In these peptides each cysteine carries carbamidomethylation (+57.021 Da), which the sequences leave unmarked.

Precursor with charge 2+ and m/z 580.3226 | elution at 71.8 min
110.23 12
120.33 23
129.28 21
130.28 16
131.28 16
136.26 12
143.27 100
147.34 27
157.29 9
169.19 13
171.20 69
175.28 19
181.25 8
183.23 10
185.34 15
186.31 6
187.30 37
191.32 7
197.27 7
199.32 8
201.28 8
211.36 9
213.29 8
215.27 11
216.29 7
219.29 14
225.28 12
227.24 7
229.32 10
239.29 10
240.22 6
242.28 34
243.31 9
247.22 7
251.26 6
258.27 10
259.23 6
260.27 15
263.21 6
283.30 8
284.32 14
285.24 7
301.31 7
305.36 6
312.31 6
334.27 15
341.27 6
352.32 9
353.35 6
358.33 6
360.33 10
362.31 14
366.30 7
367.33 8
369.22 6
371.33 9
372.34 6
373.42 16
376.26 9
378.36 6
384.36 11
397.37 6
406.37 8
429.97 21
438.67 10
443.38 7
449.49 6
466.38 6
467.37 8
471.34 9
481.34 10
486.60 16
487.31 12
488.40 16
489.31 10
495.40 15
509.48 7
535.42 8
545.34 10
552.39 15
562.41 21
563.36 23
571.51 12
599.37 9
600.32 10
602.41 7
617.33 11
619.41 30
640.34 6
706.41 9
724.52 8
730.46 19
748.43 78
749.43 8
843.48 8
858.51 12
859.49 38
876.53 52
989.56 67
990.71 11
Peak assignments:
y2	260.27
y3	373.42
y4	488.40
y5	619.41
y6	748.43
y7	876.53
y8	989.56
y8(2+)	495.40
b2	171.20
b3	284.32
y2-H2O	242.28
y4-NH3	471.34
y5-NH3	602.41
y6-H2O	730.46
y7-H2O	858.51
y7-NH3	859.49
a2	143.27
a4	384.36
precursor-H2O(2+)	571.51
y6 13C	749.43
y8 13C	990.71
Peptide matches:
1) AVLQEMDLLK (99%)
PTMs: none
Calculated monoisotopic mass: 1158.6318 Da

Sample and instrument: Organism: Salmonella phage SPN3US. The sample: material: cells; medium: M9CA medium with glucose. Proteolysis was carried out with trypsin. Spectra from Orbitrap Fusion Lumos. Fragment m/z values are accurate only to about 0.5.